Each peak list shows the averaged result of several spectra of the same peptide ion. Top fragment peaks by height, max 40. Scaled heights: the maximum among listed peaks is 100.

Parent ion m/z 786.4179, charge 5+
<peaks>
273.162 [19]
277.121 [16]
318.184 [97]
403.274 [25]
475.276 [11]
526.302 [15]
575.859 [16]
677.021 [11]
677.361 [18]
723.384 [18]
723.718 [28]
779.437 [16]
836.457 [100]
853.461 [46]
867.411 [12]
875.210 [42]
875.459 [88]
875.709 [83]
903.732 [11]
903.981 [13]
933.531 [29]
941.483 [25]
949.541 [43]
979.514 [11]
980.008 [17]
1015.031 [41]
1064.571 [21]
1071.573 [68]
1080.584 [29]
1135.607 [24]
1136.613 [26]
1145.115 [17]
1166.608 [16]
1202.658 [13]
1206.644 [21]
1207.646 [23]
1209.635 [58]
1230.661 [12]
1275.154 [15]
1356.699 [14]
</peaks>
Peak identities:
779.437	y6
836.457	y7
949.541	y8
475.276	y8++
1080.584	y9
1209.635	y10
1356.699	y11
1015.031	y17++
677.021	y17+++
853.461	y21+++
1166.608	y30+++
318.184	b3
677.361	b13-NH3++
277.121	int FE
Suggested sequence: LGFLPGDLSQKVDPYLRPLYDALFEMLGFEKVEK (prob. 0.90)
Share of listed intensity explained: 43%; Cleavages seen: 10 of 33; Taxon: Escherichia coli; Residues the ladder does not order: L1-F3, P5-D13, P14-R17, P18-L23, F29-K34

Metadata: This one is from Escherichia coli. The data were collected using HCD fragmentation.